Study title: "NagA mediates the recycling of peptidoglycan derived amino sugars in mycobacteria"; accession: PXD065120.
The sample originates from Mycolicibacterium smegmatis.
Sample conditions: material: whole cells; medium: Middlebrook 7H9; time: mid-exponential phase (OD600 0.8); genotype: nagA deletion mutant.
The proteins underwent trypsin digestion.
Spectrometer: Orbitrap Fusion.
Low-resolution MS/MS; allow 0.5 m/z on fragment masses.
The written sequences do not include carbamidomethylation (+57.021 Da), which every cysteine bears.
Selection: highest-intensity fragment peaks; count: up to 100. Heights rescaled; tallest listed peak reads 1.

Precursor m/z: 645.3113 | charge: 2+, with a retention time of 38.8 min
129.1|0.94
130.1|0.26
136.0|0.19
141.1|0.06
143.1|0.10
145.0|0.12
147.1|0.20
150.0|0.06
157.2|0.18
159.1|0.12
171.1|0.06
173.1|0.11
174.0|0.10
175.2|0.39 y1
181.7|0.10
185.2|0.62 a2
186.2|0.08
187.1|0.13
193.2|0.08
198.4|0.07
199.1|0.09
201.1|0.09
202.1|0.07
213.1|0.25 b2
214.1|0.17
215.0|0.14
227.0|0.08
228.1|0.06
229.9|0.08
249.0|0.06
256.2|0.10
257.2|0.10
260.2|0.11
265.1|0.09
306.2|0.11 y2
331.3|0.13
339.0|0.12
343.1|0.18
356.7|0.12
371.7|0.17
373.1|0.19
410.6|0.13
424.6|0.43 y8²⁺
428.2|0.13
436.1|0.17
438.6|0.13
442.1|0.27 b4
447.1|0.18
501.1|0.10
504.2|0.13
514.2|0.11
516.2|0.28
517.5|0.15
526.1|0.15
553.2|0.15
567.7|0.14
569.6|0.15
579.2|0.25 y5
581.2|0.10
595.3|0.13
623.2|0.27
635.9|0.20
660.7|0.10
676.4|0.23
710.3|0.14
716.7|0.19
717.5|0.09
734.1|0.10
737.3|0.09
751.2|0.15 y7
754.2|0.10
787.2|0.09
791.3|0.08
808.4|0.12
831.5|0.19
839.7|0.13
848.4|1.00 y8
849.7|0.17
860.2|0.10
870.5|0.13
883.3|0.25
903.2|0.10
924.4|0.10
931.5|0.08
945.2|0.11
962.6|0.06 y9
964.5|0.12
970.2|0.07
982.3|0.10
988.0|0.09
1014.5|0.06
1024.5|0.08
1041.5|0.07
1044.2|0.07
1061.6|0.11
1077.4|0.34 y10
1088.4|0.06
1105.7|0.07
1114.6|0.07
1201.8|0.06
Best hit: VLDNPGDSVSMR
Confidence: 0.99
Modified residues: none; Precursor error: -0.1 ppm; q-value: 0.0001; Neutral mass: 1288.608 Da; Residues whose order the peaks leave open: V1-L2, G6-D7, S8-S10